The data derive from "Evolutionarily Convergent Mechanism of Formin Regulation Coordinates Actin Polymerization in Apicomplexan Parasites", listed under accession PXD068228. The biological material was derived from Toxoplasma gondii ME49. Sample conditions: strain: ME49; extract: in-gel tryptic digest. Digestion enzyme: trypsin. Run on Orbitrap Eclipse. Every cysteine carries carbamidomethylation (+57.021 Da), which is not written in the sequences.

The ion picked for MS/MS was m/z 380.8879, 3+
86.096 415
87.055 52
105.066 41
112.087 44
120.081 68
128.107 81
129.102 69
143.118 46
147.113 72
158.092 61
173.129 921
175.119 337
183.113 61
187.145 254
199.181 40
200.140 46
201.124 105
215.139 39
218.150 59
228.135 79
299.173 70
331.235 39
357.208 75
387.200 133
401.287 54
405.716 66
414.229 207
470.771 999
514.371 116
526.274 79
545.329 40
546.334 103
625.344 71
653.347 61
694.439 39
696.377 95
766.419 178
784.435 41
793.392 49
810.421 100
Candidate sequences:
* SILNAVRPDR (confident)
Precursor error: +0.7 ppm
Bonds covered: 5 of 9
Organism: Toxoplasma gondii
Measured neutral mass: 1139.642 Da
Residues whose order the peaks leave open: S1-I2, A5-R7, P8-D9
Labelled peaks:
imm(L/I) 86.10
imm(N) 87.06
imm(R-NH3) 112.09
y1-NH3 158.09
a2 173.13
y1 175.12
b2-H2O 183.11
int. LN-CO 200.14
b2 201.12
int. LN 228.14
int. LNA 299.17
y6++ 357.21
y3 387.20
y7-NH3++ 405.72
y7++ 414.23
y8++ 470.77
y4-NH3 526.27
y5-NH3 625.34
y6-NH3 696.38
y7-NH3 810.42